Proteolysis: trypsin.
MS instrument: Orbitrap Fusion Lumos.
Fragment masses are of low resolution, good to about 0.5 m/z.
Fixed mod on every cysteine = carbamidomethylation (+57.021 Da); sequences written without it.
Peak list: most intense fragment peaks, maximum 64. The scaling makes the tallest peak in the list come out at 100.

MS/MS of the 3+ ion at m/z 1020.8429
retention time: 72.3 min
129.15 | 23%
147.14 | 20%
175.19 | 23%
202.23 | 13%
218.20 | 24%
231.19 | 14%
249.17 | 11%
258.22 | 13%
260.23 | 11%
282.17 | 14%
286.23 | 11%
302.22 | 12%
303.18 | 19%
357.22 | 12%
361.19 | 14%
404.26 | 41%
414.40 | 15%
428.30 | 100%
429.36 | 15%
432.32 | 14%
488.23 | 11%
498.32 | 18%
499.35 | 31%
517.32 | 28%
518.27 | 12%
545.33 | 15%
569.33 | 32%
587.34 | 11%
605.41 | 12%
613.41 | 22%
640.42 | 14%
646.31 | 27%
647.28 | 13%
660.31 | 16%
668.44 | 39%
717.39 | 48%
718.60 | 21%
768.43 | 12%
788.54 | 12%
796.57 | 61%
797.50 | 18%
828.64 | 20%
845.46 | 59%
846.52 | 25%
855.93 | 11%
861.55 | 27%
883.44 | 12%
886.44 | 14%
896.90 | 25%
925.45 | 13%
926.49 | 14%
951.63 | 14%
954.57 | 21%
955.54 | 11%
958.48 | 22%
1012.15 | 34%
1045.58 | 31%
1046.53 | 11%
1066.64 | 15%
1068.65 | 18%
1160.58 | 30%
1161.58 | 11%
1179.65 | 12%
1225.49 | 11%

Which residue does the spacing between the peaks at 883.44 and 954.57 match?
The spacing comes out at 71.13. That corresponds to alanine (A), residue mass 71.04.

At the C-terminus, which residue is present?
R = arginine.

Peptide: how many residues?
It contains 28 residues.

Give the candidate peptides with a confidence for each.
VRELAVQSANSTNSQSDLDSIQAEITQR
Chance of being right: 0.99

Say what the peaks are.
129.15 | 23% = ?
147.14 | 20% = ?
175.19 | 23% = y1
202.23 | 13% = ?
218.20 | 24% = ?
231.19 | 14% = ?
249.17 | 11% = ?
258.22 | 13% = ?
260.23 | 11% = ?
282.17 | 14% = ?
286.23 | 11% = ?
302.22 | 12% = ?
303.18 | 19% = y2
357.22 | 12% = a3
361.19 | 14% = ?
404.26 | 41% = y3
414.40 | 15% = ?
428.30 | 100% = ?
429.36 | 15% = ?
432.32 | 14% = ?
488.23 | 11% = ?
498.32 | 18% = b4
499.35 | 31% = y4-H2O
517.32 | 28% = y4
518.27 | 12% = y4 isotope
545.33 | 15% = ?
569.33 | 32% = b5
587.34 | 11% = ?
605.41 | 12% = ?
613.41 | 22% = ?
640.42 | 14% = a6
646.31 | 27% = y5
647.28 | 13% = y5 isotope
660.31 | 16% = ?
668.44 | 39% = b6
717.39 | 48% = y6
718.60 | 21% = ?
768.43 | 12% = ?
788.54 | 12% = ?
796.57 | 61% = b7
797.50 | 18% = b7 isotope
828.64 | 20% = ?
845.46 | 59% = y7
846.52 | 25% = y7 isotope
855.93 | 11% = ?
861.55 | 27% = ?
883.44 | 12% = b8
886.44 | 14% = ?
896.90 | 25% = ?
925.45 | 13% = ?
926.49 | 14% = ?
951.63 | 14% = ?
954.57 | 21% = b9
955.54 | 11% = b9 isotope
958.48 | 22% = y8
1012.15 | 34% = ?
1045.58 | 31% = y9
1046.53 | 11% = y9 isotope
1066.64 | 15% = ?
1068.65 | 18% = b10
1160.58 | 30% = y10
1161.58 | 11% = y10 isotope
1179.65 | 12% = ?
1225.49 | 11% = ?

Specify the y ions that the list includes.
y1, y2, y3, y4, y5, y6, y7, y8, y9 and y10.

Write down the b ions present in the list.
b4, b5, b6, b7, b8, b9 and b10.

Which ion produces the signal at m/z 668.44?
For m/z 668.44, the assignment is b6: the first 6 residues (VRELAV), charge 1+.